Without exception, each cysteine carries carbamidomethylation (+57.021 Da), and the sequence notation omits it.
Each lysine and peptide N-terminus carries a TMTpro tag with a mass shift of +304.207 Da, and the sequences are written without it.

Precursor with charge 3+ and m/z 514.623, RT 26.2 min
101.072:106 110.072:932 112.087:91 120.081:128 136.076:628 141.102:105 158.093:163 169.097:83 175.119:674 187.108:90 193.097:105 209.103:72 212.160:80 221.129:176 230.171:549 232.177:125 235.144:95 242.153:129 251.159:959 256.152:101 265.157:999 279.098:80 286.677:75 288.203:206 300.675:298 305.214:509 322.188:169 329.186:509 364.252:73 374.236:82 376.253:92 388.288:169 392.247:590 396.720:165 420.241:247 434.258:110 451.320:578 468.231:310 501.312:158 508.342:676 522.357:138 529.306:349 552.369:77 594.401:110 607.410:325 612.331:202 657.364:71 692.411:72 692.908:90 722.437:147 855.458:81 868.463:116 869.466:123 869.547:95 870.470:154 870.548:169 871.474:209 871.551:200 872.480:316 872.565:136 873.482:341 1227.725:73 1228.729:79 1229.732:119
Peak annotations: 451.320 (y1 +K), 508.342 (y2 +G), 607.410 (y3 +V), 722.437 (y4 +D), 392.247 (b1 +S), 529.306 (b2 +H), 265.157 (b2^2), 300.675 (b3^2 +A), 657.364 (b4 +G), 329.186 (b4^2), 468.231 (b6^2 +YD), 256.152 (b2-18^2), 364.252 (a1), 501.312 (a2), 209.103 (internal-HA), 279.098 (internal-YD), 110.072 (H immonium), 136.076 (Y immonium), 305.214 (whole tag)
Possible peptides:
1. SHAGYDVGK (prob. 99%)
Monoisotopic mass: 1540.8495 Da; Explained intensity: 48%; Bonds covered: 8 of 8; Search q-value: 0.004; Peptide ends: one end was not made by the enzyme

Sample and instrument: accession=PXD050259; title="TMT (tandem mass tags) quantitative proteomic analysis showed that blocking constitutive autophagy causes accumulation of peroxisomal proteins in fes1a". The sample was prepared from Arabidopsis thaliana. Proteins were subjected to digestion with trypsin. Acquisition: HCD on Q Exactive HF.